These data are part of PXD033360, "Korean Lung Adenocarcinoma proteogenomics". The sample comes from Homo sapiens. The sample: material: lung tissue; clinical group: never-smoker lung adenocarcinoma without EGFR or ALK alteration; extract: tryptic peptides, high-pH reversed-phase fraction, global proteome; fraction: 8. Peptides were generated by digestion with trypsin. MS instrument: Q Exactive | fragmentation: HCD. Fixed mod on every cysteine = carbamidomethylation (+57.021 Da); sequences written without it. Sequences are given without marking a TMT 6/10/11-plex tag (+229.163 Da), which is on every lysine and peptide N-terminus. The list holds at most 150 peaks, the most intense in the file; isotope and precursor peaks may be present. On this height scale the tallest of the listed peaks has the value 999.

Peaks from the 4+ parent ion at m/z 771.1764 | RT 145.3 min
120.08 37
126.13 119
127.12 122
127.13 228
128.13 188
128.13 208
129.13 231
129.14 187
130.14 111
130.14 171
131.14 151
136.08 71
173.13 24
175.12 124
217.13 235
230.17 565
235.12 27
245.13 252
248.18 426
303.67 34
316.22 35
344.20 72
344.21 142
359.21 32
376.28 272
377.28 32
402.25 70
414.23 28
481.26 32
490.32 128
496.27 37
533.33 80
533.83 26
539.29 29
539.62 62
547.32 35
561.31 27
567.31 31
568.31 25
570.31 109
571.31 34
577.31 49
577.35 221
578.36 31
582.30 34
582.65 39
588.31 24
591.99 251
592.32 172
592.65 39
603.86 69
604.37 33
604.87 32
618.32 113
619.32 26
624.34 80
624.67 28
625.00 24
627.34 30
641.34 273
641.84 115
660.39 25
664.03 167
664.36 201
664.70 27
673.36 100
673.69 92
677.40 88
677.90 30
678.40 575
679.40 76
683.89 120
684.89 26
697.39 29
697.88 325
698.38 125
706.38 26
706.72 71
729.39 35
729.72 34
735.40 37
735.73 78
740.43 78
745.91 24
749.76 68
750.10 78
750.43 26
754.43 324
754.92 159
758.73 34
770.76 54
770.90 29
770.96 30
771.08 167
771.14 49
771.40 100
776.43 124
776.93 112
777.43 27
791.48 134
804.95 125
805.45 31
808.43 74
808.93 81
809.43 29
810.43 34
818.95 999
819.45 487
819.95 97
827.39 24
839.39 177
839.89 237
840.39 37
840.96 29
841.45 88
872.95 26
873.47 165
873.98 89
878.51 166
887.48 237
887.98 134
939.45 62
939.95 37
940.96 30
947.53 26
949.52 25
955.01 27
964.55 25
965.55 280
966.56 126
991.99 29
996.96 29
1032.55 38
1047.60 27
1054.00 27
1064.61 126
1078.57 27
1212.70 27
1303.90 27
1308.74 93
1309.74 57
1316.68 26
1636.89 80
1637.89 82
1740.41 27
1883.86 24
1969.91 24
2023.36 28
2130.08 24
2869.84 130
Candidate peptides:
1) NPETRPSAAQLLEHPFVSSITSNK (prob. 99%)
PTMs: only the fixed ones
Elemental formula: C130[13C]8H223N35[15N]2O42
Precursor mass error: +3.4 ppm
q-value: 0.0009
Protein match: Serine/threonine-protein kinase 10 (STK10, O94804)
Species: Homo sapiens
Stretches of unproven order: P2-E3, T4-R5, P6-A9
Marked peaks:
Imm-F 120.08
reporter 126.13
reporter 127.12
reporter 127.13
reporter 128.13
reporter 128.13
reporter 129.13
reporter 129.14
reporter 130.14
reporter 130.14
reporter 131.14
internal PF-CO 217.13
tag ion 230.17
internal HP 235.12
internal PF 245.13
a1 316.22
internal PFV 344.20
b1 344.21
y1 376.28
y1 13C 377.28
b5 2+ 414.23
internal HPFV 481.26
y2 490.32
internal PSAAQL 568.31
b3 570.31
b3 13C 571.31
b9 2+ 577.31
y3 577.35
y3 13C 578.36
b14 3+ 591.99
b14 3+ 13C 592.32
b14 3+ 13C2 592.65
b15 3+ 624.34
b15 3+ 13C 624.67
b15 3+ 13C2 625.00
b10 2+ 641.34
b10 2+ 13C 641.84
y4-H2O 660.39
b16 3+ 673.36
b16 3+ 13C 673.69
y4 678.40
y4 13C 679.40
b11 2+ 697.88
b11 2+ 13C 698.38
b17 3+ 706.38
b18 3+ 735.40
b18 3+ 13C 735.73
b12-NH3 2+ 745.91
b12 2+ 754.43
b12 2+ 13C 754.92
y5 791.48
b5-NH3 810.43
b13 2+ 818.95
b13 2+ 13C 819.45
b13 2+ 13C2 819.95
y6 878.51
b14 2+ 887.48
b14 2+ 13C 887.98
y7-H2O 947.53
y7 965.55
y8-NH3 1047.60
y8 1064.61
y10 1308.74
y10 13C 1309.74
b13 1636.89
b13 13C 1637.89